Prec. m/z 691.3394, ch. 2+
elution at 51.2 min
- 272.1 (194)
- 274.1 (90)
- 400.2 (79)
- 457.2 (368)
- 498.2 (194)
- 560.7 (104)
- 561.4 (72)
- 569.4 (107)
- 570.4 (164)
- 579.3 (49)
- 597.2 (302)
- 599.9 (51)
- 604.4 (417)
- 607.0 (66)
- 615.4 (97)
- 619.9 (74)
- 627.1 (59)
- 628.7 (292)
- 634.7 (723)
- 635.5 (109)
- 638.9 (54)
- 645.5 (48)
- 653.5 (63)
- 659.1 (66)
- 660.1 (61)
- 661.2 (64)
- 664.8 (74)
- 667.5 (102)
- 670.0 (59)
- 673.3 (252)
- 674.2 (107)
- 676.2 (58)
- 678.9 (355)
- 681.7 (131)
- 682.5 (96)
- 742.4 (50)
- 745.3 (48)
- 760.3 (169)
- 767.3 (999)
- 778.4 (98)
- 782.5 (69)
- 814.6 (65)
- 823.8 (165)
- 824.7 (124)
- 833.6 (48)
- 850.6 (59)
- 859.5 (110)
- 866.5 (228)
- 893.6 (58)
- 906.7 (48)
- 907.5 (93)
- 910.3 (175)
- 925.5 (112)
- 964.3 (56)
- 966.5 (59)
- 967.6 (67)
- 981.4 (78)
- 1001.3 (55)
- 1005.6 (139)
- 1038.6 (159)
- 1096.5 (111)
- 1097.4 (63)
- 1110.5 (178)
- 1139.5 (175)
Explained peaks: 272.1 -> y2 +PR, 400.2 -> y3 +Q, 457.2 -> y4 +G, 604.4 -> y5 +F, 767.3 -> y6 +Y, 866.5 -> y7 +V, 981.4 -> y8 +D, 1038.6 -> y9 +G, 1139.5 -> y10 +T, 570.4 -> y10++, 615.4 -> b6, 778.4 -> b7 +Y, 925.5 -> b8 +F, 1110.5 -> b10 +GQ, 498.2 -> b5-H2O, 597.2 -> b6-H2O, 760.3 -> b7-H2O, 907.5 -> b8-H2O, 682.5 -> parent-H2O++
First choice: ELTGDVYFGQPR
Probability: 0.99
Lower-ranked matches: none close
Mods: none | Calculated mass: 1380.6674 Da | Precursor mass error: -2.3 ppm | Cleavages seen: 9 of 11 | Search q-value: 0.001 | Observed mass: 1380.664 Da | Residues the ladder does not order: E1-L2, P11-R12

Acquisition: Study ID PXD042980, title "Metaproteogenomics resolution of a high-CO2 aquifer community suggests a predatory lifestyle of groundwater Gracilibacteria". Sample conditions: organism: groundwater microbial community; material: filtered groundwater biomass; setting: high-CO2 cold-water geyser groundwater; extract: SDS protein extract, in-gel tryptic digest. Proteins were proteolysed with trypsin. Peptides were fragmented with CID and the spectra were recorded on LTQ Orbitrap Elite. Expect fragment mass errors of up to 0.5 m/z.